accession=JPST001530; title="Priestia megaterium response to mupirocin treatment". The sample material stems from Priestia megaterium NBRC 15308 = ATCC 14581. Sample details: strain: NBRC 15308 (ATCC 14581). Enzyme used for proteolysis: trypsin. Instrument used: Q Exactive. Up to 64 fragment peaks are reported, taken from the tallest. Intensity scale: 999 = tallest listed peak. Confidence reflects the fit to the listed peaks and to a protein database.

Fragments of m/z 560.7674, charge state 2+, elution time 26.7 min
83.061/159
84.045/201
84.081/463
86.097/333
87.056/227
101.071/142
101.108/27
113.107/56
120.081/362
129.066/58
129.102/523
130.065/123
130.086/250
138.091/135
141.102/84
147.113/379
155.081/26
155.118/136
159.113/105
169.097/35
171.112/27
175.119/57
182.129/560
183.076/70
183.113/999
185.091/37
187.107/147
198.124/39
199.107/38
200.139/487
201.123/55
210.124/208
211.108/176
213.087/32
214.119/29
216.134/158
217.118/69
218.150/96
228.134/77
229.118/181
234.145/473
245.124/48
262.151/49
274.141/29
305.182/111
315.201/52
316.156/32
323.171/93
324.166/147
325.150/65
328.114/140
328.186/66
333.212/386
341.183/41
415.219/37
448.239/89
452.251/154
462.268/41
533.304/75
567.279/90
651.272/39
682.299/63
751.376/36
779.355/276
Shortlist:
#1 QVNPDDFSAK | 0.99
Mods: none
Elemental formula: C48H73N13O18
Precursor error: +0.5 ppm
Explained intensity: 48%
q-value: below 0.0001
Protein: Toxic anion resistance family protein (BG04_4328, A0A0B6ANE9)
Stretches of unproven order: Q1-V2
Explained peaks: 147.11 y1 | 218.15 y2 | 305.18 y3 | 452.25 y4 | 567.28 y5 | 682.30 y6 | 779.36 y7 | 228.13 b2 | 129.10 y1-H2O | 130.09 y1-NH3 | 201.12 y2-NH3 | 210.12 b2-H2O | 211.11 b2-NH3 | 324.17 b3-H2O | 325.15 b3-NH3 | 651.27 b6-H2O | 101.07 a1 | 200.14 a2 | 328.11 int PDD | 84.05 Imm-Q-NH3 | 84.08 Imm-K-NH3 | 87.06 Imm-N | 101.11 Imm-K | 120.08 Imm-F